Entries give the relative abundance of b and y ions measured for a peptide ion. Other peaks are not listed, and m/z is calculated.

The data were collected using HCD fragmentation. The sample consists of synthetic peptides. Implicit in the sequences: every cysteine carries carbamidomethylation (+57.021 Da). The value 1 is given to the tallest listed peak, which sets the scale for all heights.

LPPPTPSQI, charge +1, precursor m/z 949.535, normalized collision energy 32
211.144 0.15 b2
260.160 0.02 y2
308.197 0.07 b3
347.193 0.02 y3
444.245 0.19 y4
506.297 0.07 b5
545.293 0.03 y5
642.346 0.09 y6
739.398 1.00 y7
818.441 0.06 b8
836.451 0.60 y8

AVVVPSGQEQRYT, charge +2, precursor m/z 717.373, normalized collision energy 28
120.066 0.01 y1
171.113 0.28 b2
270.181 1.00 b3
283.129 0.01 y2
369.250 0.15 b4
412.698 0.01 y6 2+
439.230 0.01 y3
441.209 0.01 y7 2+
466.302 0.01 b5
484.725 0.01 y8 2+
533.252 0.39 y9 2+
553.334 0.01 b6
567.289 0.02 y4
576.312 0.01 b11 2+
582.786 0.09 y10 2+
610.356 0.01 b7
632.320 0.01 y11 2+
657.844 0.01 b12 2+
681.854 0.01 y12 2+
696.331 0.01 y5
738.414 0.01 b8
824.390 0.01 y6
867.457 0.01 b9
881.411 0.02 y7
968.443 0.03 y8
1065.496 0.56 y9
1151.617 0.01 b11
1164.564 0.05 y10
1263.633 0.02 y11

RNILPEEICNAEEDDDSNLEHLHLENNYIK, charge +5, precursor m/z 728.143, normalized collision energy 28
147.113 0.14 y1
249.163 0.13 b4 2+
260.197 0.08 y2
384.235 0.13 b3
426.732 0.06 b7 2+
483.274 0.12 b8 2+
497.319 1.00 b4
563.290 0.05 b9 2+
572.311 0.11 y9 2+
575.297 0.12 y14 3+
613.639 0.07 y15 3+
640.841 0.18 y10 2+
655.830 0.17 b11 2+
690.324 0.18 y17 3+
705.362 0.26 y11 2+
720.351 0.10 b12 2+
733.338 0.17 y18 3+
761.904 0.21 y12 2+
776.352 0.12 y19 3+
780.389 0.16 y6
800.031 0.15 y20 3+
818.926 0.16 y13 2+
838.046 0.06 y21 3+
862.442 0.33 y14 2+
891.389 0.13 y22 3+
893.473 0.20 y7
919.955 0.19 y15 2+
965.541 0.25 b8
977.469 0.23 y16 2+
1030.532 0.09 y8
1034.982 0.32 y17 2+
1099.503 0.31 y18 2+
1143.616 0.07 y9
1164.025 0.15 y19 2+
1199.543 0.07 y20 2+

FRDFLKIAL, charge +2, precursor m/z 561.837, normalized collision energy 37
132.102 0.15 y1
203.139 0.20 y2
304.177 0.05 b2
316.223 0.01 y3
340.182 0.01 b5 2+
404.229 0.02 b6 2+
419.204 0.13 b3
444.318 0.01 y4
460.771 0.26 b7 2+
496.290 0.11 b8 2+
566.272 0.20 b4
679.356 0.73 b5
807.451 1.00 b6
920.535 0.06 b7
991.572 0.01 b8

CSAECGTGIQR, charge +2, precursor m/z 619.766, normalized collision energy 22
175.119 0.21 y1
248.070 0.52 b2
303.178 0.34 y2
319.107 0.38 b3
396.195 0.05 y7 2+
416.262 0.07 y3
448.150 0.56 b4
473.283 0.35 y4
496.235 0.11 y9 2+
539.751 0.08 y10 2+
574.331 0.12 y5
608.180 0.21 b5
631.352 0.72 y6
665.202 0.06 b6
766.249 0.11 b7
791.383 1.00 y7
920.425 0.59 y8
936.355 0.13 b9
991.463 0.61 y9
1064.414 0.10 b10
1078.495 0.13 y10

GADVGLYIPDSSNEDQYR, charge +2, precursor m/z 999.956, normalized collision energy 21
175.119 0.02 y1
244.093 0.02 b3
338.182 0.01 y2
343.161 0.02 b4
400.183 0.03 b5
466.241 0.02 y3
513.267 0.11 b6
581.268 0.01 y4
605.752 0.01 y10 2+
662.294 0.01 y11 2+
676.330 0.25 b7
789.414 0.43 b8
800.368 0.02 y13 2+
824.353 0.01 y6
828.879 0.02 y14 2+
878.413 0.01 y15 2+
911.385 0.01 y7
935.926 0.01 y16 2+
998.417 0.04 y8
1113.444 0.01 y9
1210.497 1.00 y10
1323.581 0.19 y11
1418.643 0.01 b14
1486.645 0.13 y12
1599.729 0.02 y13
1656.750 0.04 y14

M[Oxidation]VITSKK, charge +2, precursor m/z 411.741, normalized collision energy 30
147.113 0.49 y1
247.111 0.27 b2
275.208 0.13 y2
288.689 0.03 y5 2+
360.195 0.20 b3
362.240 0.15 y3
463.287 0.53 y4
576.372 1.00 y5
675.440 0.12 y6

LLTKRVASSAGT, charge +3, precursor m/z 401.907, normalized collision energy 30
120.066 1.00 y1
177.087 0.24 y2
227.175 0.55 b2
306.713 0.03 b5 2+
328.223 0.04 b3
374.701 0.02 y8 2+
391.766 0.04 b7 2+
435.282 0.05 b8 2+
478.798 0.15 b9 2+
514.317 0.10 b10 2+
542.827 0.07 b11 2+
612.419 0.02 b5
782.525 0.05 b7
876.490 0.07 y9
956.589 0.04 b9